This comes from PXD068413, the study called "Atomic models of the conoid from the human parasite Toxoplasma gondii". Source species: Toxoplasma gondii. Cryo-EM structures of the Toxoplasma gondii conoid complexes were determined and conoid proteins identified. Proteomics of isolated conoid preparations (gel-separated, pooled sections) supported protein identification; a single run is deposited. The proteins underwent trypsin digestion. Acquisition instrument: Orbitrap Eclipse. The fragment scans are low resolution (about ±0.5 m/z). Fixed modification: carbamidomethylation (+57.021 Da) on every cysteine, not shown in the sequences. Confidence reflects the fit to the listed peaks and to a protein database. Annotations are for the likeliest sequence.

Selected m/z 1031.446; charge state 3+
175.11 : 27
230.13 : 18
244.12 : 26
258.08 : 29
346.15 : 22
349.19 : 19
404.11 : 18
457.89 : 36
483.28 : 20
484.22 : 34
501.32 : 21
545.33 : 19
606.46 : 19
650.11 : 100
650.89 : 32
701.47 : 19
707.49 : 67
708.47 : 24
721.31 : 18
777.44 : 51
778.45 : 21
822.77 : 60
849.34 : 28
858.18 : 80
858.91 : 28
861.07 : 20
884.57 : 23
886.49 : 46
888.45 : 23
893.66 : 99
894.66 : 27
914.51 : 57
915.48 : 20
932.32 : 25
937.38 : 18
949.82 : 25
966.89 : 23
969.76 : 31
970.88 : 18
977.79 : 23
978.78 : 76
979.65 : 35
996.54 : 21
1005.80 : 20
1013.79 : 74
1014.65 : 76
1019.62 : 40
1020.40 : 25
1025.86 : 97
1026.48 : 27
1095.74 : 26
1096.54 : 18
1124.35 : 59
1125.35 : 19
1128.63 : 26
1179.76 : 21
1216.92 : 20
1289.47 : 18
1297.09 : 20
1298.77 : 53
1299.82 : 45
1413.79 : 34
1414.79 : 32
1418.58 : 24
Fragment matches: 175.11 (y1), 606.46 (y5), 777.44 (y7), 914.51 (y8), 457.89 (y8++), 1128.63 (y10), 1298.77 (y12), 650.11 (y12++), 1413.79 (y13), 707.49 (y13++), 822.77 (y15++), 858.18 (y16++), 893.66 (y17++), 978.78 (y19++), 1013.79 (y20++), 1095.74 (y21++), 1124.35 (y22++), 1216.92 (y24++), 1418.58 (y28++), 258.08 (b2), 501.32 (b5), 884.57 (y17-H2O++), 483.28 (b5-H2O), 1289.47 (b13-H2O), 230.13 (a2), 1025.86 (precursor-H2O+++), 778.45 (y7 13C), 915.48 (y8 13C), 1299.82 (y12 13C), 1414.79 (y13 13C)
Peptide matches: {"QEGGECGQGYAGIAATEDGLVDHGNSQTDR": "almost certain"}
Modified residues: only the fixed ones
Share of listed intensity explained: 60%
Backbone bonds with an ion: 17 of 29
Source protein: Uncharacterized protein (TGME49_201760, A0A125YUC9)
Protein positions: 261-290
Species: Toxoplasma gondii
Neutral mass: 3091.316 Da